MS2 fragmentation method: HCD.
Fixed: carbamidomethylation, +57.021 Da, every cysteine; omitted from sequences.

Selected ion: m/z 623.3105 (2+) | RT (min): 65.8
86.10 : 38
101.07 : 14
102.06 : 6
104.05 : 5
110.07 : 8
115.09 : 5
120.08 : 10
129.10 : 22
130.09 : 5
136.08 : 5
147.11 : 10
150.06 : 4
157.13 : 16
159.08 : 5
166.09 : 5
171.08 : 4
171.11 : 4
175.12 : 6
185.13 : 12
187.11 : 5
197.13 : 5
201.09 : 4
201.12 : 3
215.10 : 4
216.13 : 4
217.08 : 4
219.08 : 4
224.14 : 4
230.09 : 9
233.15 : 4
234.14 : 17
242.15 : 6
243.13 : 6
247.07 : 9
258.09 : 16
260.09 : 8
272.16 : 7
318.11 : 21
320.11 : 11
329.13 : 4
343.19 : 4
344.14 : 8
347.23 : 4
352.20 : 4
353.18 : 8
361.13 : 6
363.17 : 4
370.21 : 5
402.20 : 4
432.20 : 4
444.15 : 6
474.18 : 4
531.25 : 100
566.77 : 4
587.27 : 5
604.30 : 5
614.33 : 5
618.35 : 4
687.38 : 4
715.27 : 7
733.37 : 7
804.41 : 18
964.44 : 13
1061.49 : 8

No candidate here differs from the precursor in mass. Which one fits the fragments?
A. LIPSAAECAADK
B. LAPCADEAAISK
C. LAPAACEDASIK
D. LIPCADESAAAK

The answer is B. b and y ions matched to peaks: 2 for A, 11 for B, 7 for C and 2 for D.

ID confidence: confident, 99%
Assigned peaks: {"147.11": "y1", "234.14": "y2", "347.23": "y3", "618.35": "y6", "733.37": "y7", "804.41": "y8", "964.44": "y9", "1061.49": "y10", "531.25": "y10(2+)", "566.77": "y11(2+)", "185.13": "b2", "129.10": "y1-H2O", "130.09": "y1-NH3", "216.13": "y2-H2O", "157.13": "a2", "201.09": "internal EA", "201.12": "internal IS", "230.09": "internal PC-CO", "258.09": "internal PC", "272.16": "internal AIS", "329.13": "internal APC", "444.15": "internal PCAD", "86.10": "imm. L/I", "102.06": "imm. E"}